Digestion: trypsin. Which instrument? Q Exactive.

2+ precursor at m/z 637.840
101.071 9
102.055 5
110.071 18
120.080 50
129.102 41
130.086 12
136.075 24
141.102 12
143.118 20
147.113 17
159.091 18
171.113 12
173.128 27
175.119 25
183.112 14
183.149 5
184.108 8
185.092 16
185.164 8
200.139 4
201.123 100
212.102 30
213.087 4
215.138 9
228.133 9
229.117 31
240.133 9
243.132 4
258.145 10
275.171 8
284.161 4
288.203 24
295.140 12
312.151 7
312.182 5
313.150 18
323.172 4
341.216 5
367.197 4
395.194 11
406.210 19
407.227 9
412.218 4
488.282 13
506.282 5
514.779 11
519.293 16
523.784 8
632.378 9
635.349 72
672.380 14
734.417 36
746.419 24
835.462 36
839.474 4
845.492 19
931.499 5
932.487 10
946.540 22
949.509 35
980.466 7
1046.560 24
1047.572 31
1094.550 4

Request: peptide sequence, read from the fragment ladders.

Precursor: m/z 637.840; charge: 2+; neutral mass: 1273.665 Da.

Starting from water plus a proton (19.018), the y series reads from the C-terminus:
y1 175.119: +156.101 = R
y2 288.203: +113.084 = L/I
y4 488.282: +200.079 = possibly A + E (order not shown)
y5 635.349: +147.067 = F
y6 734.417: +99.068 = V
y7 835.462: +101.045 = T
y8 949.509: +114.047 = N
y9 1046.560: +97.051 = P
MH+ exceeds the last y ion by 228.11, corresponding to possibly D + L/I, or E + V, or M + P (order not shown)

These singly charged ions give only part of the sequence: <228.11>PNTVF<200.079>LR. Each L may be isoleucine.

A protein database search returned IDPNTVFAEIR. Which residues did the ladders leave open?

ID accounts for the 228.11 gap (calc. 228.111).
AE accounts for the 200.079 gap (calc. 200.080).
Calculated mass 1273.667 Da; observed 1273.665 Da.

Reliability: confident, 99%
Ion assignments: 175.119 y1, 288.203 y2, 488.282 y4, 635.349 y5, 734.417 y6, 835.462 y7, 949.509 y8, 1046.560 y9, 523.784 y9++, 229.117 b2, 931.499 y8-H2O, 932.487 y8-NH3, 514.779 y9-H2O++, 201.123 a2, 184.108 internal PN-CO, 185.092 internal DP-CO, 212.102 internal PN, 213.087 internal DP, 215.138 internal EI-CO, 243.132 internal EI, 295.140 internal PNT-H2O, 313.150 internal PNT, 412.218 internal PNTV, 102.055 imm E, 120.080 imm F, 1047.572 y9 13C
Likely co-fragmented peptide: DLTTVNLLMQK/2 at m/z 638.36, with 147.113 y1, 275.171 y2, 406.210 y3, 519.293 y4, 632.378 y5, 746.419 y6, 845.492 y7, 946.540 y8